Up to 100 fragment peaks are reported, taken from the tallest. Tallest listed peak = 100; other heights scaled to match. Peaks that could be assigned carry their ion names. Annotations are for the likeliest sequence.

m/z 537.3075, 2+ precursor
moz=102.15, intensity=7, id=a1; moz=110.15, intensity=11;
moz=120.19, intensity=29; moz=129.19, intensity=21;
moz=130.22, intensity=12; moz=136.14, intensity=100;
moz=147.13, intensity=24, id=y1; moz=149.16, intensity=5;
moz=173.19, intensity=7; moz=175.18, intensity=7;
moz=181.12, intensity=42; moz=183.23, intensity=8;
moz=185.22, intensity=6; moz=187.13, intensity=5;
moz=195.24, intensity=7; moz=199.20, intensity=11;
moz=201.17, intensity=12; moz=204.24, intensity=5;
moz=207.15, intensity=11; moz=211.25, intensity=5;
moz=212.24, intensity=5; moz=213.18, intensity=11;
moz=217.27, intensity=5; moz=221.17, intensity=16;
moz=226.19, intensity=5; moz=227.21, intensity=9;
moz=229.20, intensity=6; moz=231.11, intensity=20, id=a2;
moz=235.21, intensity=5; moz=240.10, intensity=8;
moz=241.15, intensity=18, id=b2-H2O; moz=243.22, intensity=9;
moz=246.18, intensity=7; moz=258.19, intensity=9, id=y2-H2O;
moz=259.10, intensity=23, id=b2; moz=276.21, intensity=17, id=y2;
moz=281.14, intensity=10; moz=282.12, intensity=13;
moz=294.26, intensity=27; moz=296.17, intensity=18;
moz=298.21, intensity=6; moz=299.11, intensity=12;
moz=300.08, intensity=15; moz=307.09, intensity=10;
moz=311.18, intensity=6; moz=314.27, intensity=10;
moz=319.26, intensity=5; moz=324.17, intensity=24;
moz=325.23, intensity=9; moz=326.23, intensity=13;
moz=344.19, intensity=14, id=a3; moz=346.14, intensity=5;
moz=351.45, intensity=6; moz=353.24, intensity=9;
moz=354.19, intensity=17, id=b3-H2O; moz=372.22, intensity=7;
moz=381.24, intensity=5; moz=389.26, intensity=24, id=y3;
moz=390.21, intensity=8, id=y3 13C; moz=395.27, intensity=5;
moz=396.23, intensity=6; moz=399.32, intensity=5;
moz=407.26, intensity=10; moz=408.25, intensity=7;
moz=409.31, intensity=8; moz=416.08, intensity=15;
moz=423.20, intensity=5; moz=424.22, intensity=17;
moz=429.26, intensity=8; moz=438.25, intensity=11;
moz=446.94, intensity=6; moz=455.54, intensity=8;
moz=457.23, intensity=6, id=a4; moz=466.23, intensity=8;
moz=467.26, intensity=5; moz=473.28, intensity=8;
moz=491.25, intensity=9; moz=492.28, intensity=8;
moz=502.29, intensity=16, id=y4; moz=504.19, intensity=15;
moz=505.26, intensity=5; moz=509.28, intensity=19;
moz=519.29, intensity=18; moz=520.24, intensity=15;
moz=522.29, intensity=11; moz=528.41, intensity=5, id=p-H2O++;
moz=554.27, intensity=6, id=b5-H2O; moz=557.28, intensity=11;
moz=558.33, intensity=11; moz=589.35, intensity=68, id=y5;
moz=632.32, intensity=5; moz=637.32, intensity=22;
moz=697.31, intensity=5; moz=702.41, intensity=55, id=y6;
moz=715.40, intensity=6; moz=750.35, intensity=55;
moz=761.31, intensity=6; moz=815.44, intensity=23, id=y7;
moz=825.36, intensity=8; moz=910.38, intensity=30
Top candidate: EEILSILEK
Estimated probability: 0.99
Monoisotopic mass: 1072.6016 Da
Intensity explained: 27%
Backbone bonds with an ion: 7 of 8
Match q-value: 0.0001
Observed mass: 1072.600 Da
Stretches of unproven order: none

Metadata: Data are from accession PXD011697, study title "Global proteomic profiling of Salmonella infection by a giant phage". The sample was sourced from Salmonella phage SPN3US. Conditions of this sample: material: cells; medium: M9CA medium with glucose. Proteins were digested with trypsin. Analysis was carried out on Orbitrap Fusion Lumos. MS2 resolution: low (0.5 m/z tolerance).